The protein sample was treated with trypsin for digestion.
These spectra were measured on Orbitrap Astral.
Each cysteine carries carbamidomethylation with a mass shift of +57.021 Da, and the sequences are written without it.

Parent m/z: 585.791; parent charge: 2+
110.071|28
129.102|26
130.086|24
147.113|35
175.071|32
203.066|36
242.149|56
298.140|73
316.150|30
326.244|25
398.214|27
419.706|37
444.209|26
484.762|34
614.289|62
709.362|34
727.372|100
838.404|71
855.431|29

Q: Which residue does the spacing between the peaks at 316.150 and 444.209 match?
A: Subtraction gives 128.059, which matches the residue mass of glutamine (Q) (128.059).

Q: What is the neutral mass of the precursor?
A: Subtract 1.00728 from the m/z and multiply the result by 2: 1169.567 Da.

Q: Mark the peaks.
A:
m/z 147.113: y1 +K
m/z 398.214: y3 +NH
m/z 614.289: y5 +TD
m/z 727.372: y6 +L
m/z 855.431: y7 +Q
m/z 484.762: y8++ +L
m/z 203.066: b2 +DS
m/z 316.150: b3 +L
m/z 444.209: b4 +Q
m/z 129.102: y1-H2O
m/z 130.086: y1-NH3
m/z 709.362: y6-H2O
m/z 838.404: y7-NH3
m/z 419.706: y7-NH3++
m/z 298.140: b3-H2O
m/z 175.071: a2
m/z 242.149: LQ internal
m/z 110.071: immonium H

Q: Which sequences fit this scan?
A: DSLQLTDNHK
Reliability: 99%

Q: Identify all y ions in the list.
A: y1, y3, y5, y6, y7 and y8.